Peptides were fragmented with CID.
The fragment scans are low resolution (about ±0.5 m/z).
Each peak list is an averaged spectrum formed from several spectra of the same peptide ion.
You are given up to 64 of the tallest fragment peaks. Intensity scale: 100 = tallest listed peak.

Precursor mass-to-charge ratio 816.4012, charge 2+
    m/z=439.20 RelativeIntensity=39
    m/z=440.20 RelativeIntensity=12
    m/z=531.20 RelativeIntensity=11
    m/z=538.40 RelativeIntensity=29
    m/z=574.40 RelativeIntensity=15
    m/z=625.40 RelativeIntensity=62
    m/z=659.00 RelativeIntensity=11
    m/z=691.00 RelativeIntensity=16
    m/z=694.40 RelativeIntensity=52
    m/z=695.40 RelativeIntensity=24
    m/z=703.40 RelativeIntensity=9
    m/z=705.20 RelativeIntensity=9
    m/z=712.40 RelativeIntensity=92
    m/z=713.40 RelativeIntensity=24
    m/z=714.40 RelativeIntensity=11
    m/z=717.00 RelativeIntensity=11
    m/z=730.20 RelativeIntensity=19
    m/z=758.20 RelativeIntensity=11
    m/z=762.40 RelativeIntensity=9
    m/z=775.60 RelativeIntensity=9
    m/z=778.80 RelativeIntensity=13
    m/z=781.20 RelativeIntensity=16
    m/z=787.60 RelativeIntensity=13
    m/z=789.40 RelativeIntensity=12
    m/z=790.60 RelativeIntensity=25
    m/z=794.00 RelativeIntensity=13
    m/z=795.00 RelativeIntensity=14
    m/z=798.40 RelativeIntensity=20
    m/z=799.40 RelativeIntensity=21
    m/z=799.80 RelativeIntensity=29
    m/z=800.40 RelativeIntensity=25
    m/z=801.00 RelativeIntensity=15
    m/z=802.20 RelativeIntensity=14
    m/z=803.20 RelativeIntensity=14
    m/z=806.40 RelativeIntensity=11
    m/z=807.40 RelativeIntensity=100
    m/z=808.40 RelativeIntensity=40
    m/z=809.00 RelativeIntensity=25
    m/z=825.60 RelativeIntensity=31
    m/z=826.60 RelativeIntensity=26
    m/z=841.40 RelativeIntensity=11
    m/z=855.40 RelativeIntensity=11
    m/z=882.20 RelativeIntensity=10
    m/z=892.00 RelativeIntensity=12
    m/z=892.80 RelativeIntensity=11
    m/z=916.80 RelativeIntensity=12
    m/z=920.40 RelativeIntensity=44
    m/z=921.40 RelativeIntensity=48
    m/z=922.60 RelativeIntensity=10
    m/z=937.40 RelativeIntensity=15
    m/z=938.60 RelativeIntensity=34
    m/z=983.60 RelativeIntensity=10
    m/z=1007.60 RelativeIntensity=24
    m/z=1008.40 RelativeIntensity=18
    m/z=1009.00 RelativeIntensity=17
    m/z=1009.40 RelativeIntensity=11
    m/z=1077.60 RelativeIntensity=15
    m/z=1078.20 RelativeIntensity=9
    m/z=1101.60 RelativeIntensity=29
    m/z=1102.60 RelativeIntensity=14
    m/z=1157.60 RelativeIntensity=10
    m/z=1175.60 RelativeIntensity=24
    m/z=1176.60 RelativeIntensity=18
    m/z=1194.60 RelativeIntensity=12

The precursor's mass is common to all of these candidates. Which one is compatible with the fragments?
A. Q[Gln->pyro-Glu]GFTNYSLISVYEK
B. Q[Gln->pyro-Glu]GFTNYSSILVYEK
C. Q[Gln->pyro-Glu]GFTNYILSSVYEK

C fits best. Compare the matched b and y ions: 10 for A, 8 for B and 13 for C.

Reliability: firm, 99%
Fragment annotation:
ion	m/z
y3	439.20
y3 13C	440.20
b5	531.20
y4	538.40
y5	625.40
y11^2	659.00
b6	694.40
y6	712.40
y6 13C	713.40
b7-H2O	789.40
y7	825.60
b8	920.40
y8	938.60
b9	1007.60
b9 13C	1008.40
b10-NH3	1077.60
y9	1101.60
y9 13C	1102.60
b11-H2O	1175.60